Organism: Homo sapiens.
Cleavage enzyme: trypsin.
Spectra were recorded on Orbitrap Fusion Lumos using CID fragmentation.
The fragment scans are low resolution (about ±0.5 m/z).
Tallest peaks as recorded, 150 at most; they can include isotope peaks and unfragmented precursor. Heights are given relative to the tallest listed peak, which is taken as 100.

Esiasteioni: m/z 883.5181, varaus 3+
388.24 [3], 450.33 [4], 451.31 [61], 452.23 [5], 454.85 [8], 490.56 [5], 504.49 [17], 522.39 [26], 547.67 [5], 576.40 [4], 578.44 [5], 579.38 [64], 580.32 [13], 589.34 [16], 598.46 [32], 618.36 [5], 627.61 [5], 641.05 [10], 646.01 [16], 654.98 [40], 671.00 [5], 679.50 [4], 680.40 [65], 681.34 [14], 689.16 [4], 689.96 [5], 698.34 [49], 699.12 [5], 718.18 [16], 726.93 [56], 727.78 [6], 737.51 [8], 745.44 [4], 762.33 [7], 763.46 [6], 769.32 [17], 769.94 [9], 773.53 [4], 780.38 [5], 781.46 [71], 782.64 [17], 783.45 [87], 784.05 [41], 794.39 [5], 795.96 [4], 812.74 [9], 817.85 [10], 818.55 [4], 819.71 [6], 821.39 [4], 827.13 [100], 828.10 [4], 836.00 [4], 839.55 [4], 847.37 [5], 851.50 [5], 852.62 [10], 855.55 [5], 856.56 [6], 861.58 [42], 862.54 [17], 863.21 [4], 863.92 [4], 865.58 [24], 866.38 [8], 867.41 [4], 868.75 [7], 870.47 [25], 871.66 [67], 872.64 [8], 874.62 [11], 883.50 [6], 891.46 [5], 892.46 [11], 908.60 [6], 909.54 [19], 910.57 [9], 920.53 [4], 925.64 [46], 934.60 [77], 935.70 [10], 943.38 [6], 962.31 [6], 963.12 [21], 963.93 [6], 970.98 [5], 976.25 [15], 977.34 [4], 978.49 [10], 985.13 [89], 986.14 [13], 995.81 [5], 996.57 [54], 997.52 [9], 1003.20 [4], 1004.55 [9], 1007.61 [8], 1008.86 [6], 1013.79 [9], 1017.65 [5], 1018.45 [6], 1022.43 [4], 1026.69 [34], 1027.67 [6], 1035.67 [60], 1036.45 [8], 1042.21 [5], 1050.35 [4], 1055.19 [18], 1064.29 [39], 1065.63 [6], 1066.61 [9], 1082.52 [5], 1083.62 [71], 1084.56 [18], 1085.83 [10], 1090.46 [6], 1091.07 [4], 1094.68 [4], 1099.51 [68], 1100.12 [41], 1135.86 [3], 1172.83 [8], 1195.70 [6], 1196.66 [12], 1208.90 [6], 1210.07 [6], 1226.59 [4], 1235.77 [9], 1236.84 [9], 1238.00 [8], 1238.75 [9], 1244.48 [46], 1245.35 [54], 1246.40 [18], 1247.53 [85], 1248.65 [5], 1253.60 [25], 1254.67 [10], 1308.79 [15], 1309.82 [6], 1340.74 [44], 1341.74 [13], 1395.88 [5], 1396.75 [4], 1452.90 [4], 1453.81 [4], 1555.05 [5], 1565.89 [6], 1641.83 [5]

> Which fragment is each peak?
451.31 → y1 +K[+304.2071]
522.39 → y2 +A
579.38 → y3 +G
680.40 → y4 +T
781.46 → y5 +T
909.54 → y6 +Q
996.57 → y7 +S
1083.62 → y8 +S
1196.66 → y9 +L
1253.60 → y10 +G
1340.74 → y11 +S
671.00 → y11 2+
1641.83 → y14 +STI
737.51 → b1 +[+304.2071]-K[+304.2071]
908.60 → b3 +GN
1007.61 → b4 +V
504.49 → b4 2+
1094.68 → b5 +S
1195.70 → b6 +T
598.46 → b6 2+
1308.79 → b7 +I
654.98 → b7 2+
1395.88 → b8 +S
698.34 → b8 2+
1452.90 → b9 +G
726.93 → b9 2+
1565.89 → b10 +L
783.45 → b10 2+
827.13 → b11 2+ +S
870.47 → b12 2+ +S
934.60 → b13 2+ +Q
985.13 → b14 2+ +T
1035.67 → b15 2+ +T
1064.29 → b16 2+ +G
1099.51 → b17 2+ +A
892.46 → y6-NH3
978.49 → y7-H2O
1065.63 → y8-H2O
1066.61 → y8-NH3
861.58 → b12-H2O 2+
925.64 → b13-H2O 2+
976.25 → b14-H2O 2+
1026.69 → b15-H2O 2+
1055.19 → b16-H2O 2+
452.23 → y1 M+1
580.32 → y3 M+1
681.34 → y4 M+1
782.64 → y5 M+1
910.57 → y6 M+1
997.52 → y7 M+1
1084.56 → y8 M+1
1254.67 → y10 M+1
1309.82 → b7 M+1
1341.74 → y11 M+1
1396.75 → b8 M+1

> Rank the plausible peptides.
[+304.2071]-K[+304.2071]GNVSTISGLSSQTTGAK[+304.2071] [near certain, 99%]